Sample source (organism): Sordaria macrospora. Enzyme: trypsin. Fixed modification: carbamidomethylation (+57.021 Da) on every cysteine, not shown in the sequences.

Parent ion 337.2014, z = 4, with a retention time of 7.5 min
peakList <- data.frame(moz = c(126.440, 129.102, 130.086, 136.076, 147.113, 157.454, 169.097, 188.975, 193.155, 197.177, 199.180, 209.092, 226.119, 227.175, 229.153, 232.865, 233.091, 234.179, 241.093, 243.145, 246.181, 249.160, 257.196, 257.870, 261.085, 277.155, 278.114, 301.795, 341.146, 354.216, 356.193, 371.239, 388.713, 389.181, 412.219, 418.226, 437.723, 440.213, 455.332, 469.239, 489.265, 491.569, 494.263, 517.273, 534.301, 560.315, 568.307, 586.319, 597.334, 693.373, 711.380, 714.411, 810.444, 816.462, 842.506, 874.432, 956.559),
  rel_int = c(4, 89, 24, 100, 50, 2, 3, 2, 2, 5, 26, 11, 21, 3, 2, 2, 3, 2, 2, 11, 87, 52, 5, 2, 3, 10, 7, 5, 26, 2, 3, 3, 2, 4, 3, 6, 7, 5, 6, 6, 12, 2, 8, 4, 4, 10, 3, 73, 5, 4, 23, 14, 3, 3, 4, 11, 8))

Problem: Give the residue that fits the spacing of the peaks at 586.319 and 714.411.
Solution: A gap of 128.092 fits lysine (K), residue mass 128.095.

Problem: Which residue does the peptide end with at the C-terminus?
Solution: K (lysine).

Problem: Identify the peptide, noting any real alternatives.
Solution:
* LLYNKKPAGDVK | 0.99

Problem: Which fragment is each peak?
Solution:
147.113,y1
246.181,y2
418.226,y4
489.265,y5
586.319,y6
714.411,y7
842.506,y8
956.559,y9
560.315,y10^2
227.175,b2
129.102,y1-H2O
130.086,y1-NH3
229.153,y2-NH3
568.307,y6-H2O
199.180,a2
169.097,internal-PA
226.119,internal-PAG
243.145,internal-NK
249.160,internal-LY-CO
257.196,internal-KK
277.155,internal-LY
278.114,internal-YN
341.146,internal-PAGD
354.216,internal-KPAG
371.239,internal-NKK
440.213,internal-PAGDV
534.301,internal-YNKK
136.076,immonium Y

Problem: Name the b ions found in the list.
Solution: b2.

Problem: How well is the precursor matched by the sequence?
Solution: m/z calculated: 337.2014. Resulting error: 0.0 ppm.

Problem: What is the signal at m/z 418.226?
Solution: That peak, m/z 418.226, is y4: the last 4 residues (GDVK), charge 1+.